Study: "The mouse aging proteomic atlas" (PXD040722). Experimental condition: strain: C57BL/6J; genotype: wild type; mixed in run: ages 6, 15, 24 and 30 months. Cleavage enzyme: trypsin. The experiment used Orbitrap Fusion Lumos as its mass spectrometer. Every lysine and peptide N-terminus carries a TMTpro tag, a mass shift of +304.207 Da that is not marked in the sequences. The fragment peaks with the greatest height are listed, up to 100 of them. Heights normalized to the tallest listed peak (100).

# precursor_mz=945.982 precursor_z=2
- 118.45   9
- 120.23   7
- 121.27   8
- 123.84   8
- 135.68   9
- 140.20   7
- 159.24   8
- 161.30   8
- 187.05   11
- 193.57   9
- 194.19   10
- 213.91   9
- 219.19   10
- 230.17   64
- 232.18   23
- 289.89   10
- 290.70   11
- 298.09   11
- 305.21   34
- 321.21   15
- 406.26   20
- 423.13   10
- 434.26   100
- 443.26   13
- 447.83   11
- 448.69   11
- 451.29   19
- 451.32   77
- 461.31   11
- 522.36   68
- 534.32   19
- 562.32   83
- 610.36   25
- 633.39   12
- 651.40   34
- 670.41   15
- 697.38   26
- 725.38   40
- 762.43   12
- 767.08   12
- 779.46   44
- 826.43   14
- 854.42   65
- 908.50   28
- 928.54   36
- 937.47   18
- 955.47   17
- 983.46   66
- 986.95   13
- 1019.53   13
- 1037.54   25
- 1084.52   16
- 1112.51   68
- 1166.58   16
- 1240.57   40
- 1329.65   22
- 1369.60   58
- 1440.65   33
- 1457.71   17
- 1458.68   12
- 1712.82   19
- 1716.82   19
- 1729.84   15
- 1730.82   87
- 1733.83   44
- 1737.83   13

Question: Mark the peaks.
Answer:
- y1, 451.32
- y2, 522.36
- y3, 651.40
- y4, 779.46
- y5, 908.50
- y6, 1037.54
- y7, 1166.58
- y8, 1329.65
- y9, 1457.71
- b1, 434.26
- b2, 562.32
- b3, 725.38
- b4, 854.42
- b5, 983.46
- b6, 1112.51
- b7, 1240.57
- b8, 1369.60
- b9, 1440.65
- y3-H2O, 633.39
- y4-NH3, 762.43
- y6-H2O, 1019.53
- a1, 406.26
- a2, 534.32
- a3, 697.38
- a4, 826.43
- a5, 955.47
- a6, 1084.52
- p-NH3++, 937.47
- cleaved tag, 305.21

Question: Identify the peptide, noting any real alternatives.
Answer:
1. EQYEEEQEAK, probability 99%

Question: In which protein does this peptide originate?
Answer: Myosin-4 (Myh4, Q5SX39), residues 1349 to 1358 (other genes whose proteins hold it: 1).